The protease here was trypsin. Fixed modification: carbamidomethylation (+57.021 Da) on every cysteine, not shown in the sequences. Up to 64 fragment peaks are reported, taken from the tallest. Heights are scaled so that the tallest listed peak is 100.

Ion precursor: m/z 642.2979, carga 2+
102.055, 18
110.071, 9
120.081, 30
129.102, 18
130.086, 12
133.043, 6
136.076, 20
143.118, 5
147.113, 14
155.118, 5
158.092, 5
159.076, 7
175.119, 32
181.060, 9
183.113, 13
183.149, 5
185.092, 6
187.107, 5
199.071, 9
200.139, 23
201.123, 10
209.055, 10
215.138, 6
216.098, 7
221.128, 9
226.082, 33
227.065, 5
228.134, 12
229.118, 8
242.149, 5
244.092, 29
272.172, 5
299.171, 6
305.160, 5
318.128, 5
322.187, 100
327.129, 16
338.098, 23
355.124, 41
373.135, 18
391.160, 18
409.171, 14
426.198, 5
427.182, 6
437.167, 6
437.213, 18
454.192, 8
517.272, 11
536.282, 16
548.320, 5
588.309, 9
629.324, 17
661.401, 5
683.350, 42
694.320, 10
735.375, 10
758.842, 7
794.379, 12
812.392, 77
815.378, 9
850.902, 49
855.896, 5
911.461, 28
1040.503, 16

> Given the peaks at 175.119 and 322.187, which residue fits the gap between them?
Between the peaks lies a gap of 147.068, matching phenylalanine (F), for which the residue mass is 147.068.

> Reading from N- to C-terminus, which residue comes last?
Arginine, symbol R.

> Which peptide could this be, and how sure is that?
ENEVEFVDFR
ID confidence: secure, 99%

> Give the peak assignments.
{"175.119": "y(1)", "322.187": "y(2)", "437.213": "y(3)", "536.282": "y(4)", "683.350": "y(5)", "812.392": "y(6)", "911.461": "y(7)", "1040.503": "y(8)", "244.092": "b(2)", "373.135": "b(3)", "158.092": "y(1)-NH3", "305.160": "y(2)-NH3", "794.379": "y(6)-H2O", "226.082": "b(2)-H2O", "227.065": "b(2)-NH3", "355.124": "b(3)-H2O", "454.192": "b(4)-H2O", "102.055": "a(1)", "216.098": "a(2)", "201.123": "EV-CO internal", "229.118": "EV internal", "120.081": "immonium F"}

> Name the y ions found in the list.
y1, y2, y3, y4, y5, y6, y7 and y8.